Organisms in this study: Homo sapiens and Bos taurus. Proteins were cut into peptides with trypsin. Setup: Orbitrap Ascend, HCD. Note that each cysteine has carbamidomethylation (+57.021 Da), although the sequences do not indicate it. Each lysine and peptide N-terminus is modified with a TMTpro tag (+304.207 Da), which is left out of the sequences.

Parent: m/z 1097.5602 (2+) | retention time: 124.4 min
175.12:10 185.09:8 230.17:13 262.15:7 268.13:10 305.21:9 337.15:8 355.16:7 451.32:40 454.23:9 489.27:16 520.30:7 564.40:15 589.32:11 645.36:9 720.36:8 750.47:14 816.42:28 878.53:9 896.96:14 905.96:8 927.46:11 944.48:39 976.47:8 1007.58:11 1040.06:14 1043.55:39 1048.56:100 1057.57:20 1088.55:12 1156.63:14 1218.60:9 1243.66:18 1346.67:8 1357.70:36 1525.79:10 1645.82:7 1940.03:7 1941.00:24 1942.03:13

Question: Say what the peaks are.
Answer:
mz,ion
305.21,cleaved tag
451.32,y1
520.30,b2
564.40,y2
589.32,b3-H3PO4
720.36,b4-H3PO4
750.47,y3
878.53,y4
976.47,b6-H3PO4
1007.58,y5
1048.56,parent-H3PO4^2
1088.55,parent-H2O^2
1218.60,b8-H3PO4
1346.67,b9-H3PO4
1645.82,b11-H3PO4

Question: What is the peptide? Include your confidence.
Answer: TNS[Phospho]MQQLEQWIK
Confidence: fairly high, 95%
Alternatives: -

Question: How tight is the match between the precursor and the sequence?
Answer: Calc. m/z 1097.5648, error -4.2 ppm.

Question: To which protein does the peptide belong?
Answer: Pleckstrin homology domain-containing family A member 5 (PLEKHA5, Q9HAU0, Homo sapiens), residues 408 to 419 (not unique: other genes encoding it, 1).

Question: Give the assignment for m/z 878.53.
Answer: m/z 878.53 is labelled y4, which refers to the last 4 residues (QWIK), charge 1+.

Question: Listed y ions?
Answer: y1, y2, y3, y4 and y5.